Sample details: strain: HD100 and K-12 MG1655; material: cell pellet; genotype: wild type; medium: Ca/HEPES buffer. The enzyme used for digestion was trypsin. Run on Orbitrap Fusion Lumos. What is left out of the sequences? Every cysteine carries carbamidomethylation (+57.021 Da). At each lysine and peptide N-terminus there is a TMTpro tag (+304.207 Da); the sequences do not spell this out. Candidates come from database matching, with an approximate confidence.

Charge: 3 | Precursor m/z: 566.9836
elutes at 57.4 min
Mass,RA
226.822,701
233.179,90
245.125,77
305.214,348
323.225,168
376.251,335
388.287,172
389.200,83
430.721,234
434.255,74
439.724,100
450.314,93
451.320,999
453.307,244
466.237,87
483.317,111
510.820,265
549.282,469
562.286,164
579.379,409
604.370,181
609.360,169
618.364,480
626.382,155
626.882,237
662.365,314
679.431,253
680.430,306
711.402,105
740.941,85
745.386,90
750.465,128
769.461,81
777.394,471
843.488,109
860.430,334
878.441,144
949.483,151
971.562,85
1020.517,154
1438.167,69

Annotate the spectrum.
{"451.320": "y1", "777.394": "b4", "549.282": "b2", "305.214": "cleaved tag", "860.430": "b5-18", "662.365": "b3", "679.431": "y3", "1020.517": "b7", "949.483": "b6", "878.441": "b5", "750.465": "y4", "434.255": "b1"}

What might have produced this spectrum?
  EDIDTAAIDK: almost certain, 99%

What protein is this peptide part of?
Uncharacterized protein (Bd1789, Q6MM55), residues 131 to 140.

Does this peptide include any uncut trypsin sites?
Missed sites: 0.

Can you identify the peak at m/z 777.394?
The peak at m/z 777.394 is assigned to b4, which represents the first 4 residues (EDID), charge 1+.